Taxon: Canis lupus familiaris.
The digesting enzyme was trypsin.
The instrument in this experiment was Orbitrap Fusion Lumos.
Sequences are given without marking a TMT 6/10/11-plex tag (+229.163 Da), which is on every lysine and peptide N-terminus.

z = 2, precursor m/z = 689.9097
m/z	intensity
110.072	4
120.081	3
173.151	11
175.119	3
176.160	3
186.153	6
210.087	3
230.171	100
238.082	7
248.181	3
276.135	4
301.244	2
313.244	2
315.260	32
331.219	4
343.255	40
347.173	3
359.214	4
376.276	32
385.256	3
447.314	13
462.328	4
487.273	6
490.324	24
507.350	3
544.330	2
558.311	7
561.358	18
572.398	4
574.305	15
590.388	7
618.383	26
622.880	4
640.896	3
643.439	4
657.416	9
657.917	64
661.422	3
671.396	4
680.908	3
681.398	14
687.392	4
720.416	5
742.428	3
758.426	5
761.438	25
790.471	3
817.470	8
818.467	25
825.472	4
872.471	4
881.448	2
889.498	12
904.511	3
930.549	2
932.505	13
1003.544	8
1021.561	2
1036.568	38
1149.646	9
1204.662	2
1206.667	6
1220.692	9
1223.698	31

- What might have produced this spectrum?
  IFQAENAK
P(correct): 99%
Alternatives: n/a

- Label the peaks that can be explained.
  imm. F = 120.081, intact tag = 230.171, int(FQ) = 276.135, a(1) = 315.260, b(1) = 343.255, int(FQA) = 347.173, y(1) = 376.276, y(2) = 447.314, a(2) = 462.328, b(2) = 490.324, y(3)-NH3 = 544.330, y(3) = 561.358, a(3) = 590.388, b(3) = 618.383, p-H2O++ = 680.908, p-NH3++ = 681.398, y(5) = 761.438, a(5) = 790.471, b(5) = 818.467, y(6)-NH3 = 872.471, y(6) = 889.498, a(6) = 904.511, b(6) = 932.505, b(7) = 1003.544, y(7) = 1036.568